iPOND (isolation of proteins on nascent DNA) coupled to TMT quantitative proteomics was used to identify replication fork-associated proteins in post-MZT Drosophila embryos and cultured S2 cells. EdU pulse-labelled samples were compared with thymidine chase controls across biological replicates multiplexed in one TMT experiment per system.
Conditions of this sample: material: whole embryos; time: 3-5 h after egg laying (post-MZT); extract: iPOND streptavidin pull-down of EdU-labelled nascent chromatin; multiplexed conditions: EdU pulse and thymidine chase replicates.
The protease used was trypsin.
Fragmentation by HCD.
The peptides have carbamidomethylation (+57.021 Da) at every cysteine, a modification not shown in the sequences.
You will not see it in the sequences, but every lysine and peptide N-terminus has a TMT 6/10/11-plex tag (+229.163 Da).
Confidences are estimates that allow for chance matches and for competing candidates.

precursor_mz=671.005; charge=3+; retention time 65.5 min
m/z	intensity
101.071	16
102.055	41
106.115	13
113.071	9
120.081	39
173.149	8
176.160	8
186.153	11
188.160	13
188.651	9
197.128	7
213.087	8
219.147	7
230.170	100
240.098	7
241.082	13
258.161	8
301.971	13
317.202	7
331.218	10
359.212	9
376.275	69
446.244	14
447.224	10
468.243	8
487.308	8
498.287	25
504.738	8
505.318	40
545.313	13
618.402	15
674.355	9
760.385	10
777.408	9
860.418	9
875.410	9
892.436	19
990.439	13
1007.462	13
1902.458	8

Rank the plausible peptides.
ERFDDDEEQLEK
Confidence: 0.99

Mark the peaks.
{"376.275": "y1", "505.318": "y2", "618.402": "y3", "359.212": "b1", "258.161": "b2++", "777.408": "b4", "892.436": "b5", "1007.462": "b6", "487.308": "y2-H2O", "498.287": "b2-NH3", "760.385": "b4-NH3", "875.410": "b5-NH3", "990.439": "b6-NH3", "331.218": "a1", "101.071": "imm Q", "102.055": "imm E", "120.081": "imm F", "230.170": "intact tag"}

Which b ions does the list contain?
b1, b2, b4, b5 and b6.

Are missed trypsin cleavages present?
Yes: after R2 (1 in all).